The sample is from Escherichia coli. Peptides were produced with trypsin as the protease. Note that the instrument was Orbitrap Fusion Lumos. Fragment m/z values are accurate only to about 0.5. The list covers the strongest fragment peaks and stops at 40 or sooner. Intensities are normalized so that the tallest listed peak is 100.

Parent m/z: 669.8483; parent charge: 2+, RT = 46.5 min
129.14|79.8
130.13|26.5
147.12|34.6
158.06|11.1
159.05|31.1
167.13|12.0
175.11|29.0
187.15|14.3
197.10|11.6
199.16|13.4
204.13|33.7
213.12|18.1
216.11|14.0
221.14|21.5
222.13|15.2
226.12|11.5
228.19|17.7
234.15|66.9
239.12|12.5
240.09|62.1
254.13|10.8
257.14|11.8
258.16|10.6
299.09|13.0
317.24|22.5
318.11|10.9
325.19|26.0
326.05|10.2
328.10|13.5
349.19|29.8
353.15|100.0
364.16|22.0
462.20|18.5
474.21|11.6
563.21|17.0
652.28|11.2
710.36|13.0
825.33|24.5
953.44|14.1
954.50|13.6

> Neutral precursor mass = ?
From (m/z − 1.00728) × 2 we get 1337.682 Da.

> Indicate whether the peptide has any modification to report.
No modifications to list.

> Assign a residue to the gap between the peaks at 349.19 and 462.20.
The step is 113.01; leucine or isoleucine (L/I) has residue mass 113.08 and matches it.

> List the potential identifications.
ASVQKDFTIDSK - 99%

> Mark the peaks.
  129.14 y1-18
  147.12 y1
  159.05 b2
  216.11 y2-18
  234.15 y2
  240.09 b3-18
  349.19 y3
  462.20 y4
  563.21 y5
  710.36 y6
  825.33 y7
  953.44 y8

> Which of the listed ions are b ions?
b2.

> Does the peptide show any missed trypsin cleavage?
After K5; 1 in total.